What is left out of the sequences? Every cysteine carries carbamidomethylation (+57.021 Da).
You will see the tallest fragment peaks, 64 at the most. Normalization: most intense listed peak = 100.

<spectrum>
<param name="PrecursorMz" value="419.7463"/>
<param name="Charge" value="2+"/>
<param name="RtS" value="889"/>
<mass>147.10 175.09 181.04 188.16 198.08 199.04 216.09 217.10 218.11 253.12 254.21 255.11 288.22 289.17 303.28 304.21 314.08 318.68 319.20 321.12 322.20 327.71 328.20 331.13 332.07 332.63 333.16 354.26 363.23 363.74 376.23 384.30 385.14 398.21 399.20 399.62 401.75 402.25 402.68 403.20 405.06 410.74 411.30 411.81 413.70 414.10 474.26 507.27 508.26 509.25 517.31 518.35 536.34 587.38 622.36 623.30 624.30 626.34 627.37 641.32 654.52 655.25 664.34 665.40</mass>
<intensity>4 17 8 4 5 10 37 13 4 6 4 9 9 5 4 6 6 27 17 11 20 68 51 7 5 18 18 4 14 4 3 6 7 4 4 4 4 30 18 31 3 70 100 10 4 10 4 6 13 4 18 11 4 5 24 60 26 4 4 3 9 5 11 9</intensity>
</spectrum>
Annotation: 175.09 [y(1)], 288.22 [y(2)], 517.31 [y(5)], 654.52 [y(6)], 327.71 [y(6)²⁺], 363.23 [y(7)²⁺], 322.20 [b(3)], 664.34 [b(7)], 304.21 [b(3)-H2O], 410.74 [precursor-H2O²⁺]
Candidate sequences:
1) LAHATGLR | 90%
Modified residues: none
Elemental formula: C36H63N13O10
Explained intensity: 26%
Cleavages seen: 5 of 7
Observed mass: 837.478 Da
Stretches of unproven order: A4-G6

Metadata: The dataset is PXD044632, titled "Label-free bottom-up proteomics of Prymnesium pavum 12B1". Sampled organism(s): Prymnesium parvum. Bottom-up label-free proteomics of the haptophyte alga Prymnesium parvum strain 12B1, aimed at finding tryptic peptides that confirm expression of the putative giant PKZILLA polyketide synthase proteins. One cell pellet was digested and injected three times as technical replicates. Recorded for this sample: strain: 12B1; material: lyophilized cell pellet; extract: tryptic peptides (urea/SDS lysate). Protein digestion was performed with trypsin. Run on Orbitrap Fusion, fragmented with CID. Fragment masses are of low resolution, good to about 0.5 m/z.